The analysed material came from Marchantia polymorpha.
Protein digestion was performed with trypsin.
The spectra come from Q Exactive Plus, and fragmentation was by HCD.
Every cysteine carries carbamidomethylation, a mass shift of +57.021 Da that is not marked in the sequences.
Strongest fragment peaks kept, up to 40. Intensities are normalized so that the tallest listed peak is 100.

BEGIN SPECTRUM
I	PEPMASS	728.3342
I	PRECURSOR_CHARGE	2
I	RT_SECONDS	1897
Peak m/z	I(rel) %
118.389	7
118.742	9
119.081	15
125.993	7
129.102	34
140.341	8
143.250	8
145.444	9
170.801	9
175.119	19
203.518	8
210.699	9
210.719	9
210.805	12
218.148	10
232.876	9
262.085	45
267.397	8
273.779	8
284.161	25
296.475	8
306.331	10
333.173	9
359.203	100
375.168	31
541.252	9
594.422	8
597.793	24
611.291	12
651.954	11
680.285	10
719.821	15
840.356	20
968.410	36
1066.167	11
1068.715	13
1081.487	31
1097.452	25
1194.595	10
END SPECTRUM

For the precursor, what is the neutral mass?
The expression (m/z − 1.00728) × 2 evaluates to 1454.654 Da.

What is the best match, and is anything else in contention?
{"TCLLQNDHDPSR": "very strong"}

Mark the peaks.
175.119 -> y1+; 262.085 -> b2+; 359.203 -> y3+; 375.168 -> b3+; 541.252 -> y9++; 597.793 -> y10++; 611.291 -> y5+; 719.821 -> prec-NH3++; 840.356 -> y7+; 968.410 -> y8+; 1081.487 -> y9+; 1097.452 -> b9+; 1194.595 -> y10+

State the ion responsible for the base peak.
mz=359.203; ion=y3+; description=the last 3 residues (PSR), charge 1+

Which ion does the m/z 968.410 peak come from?
Peak m/z 968.410 -> y8+: the last 8 residues (QNDHDPSR), charge 1+.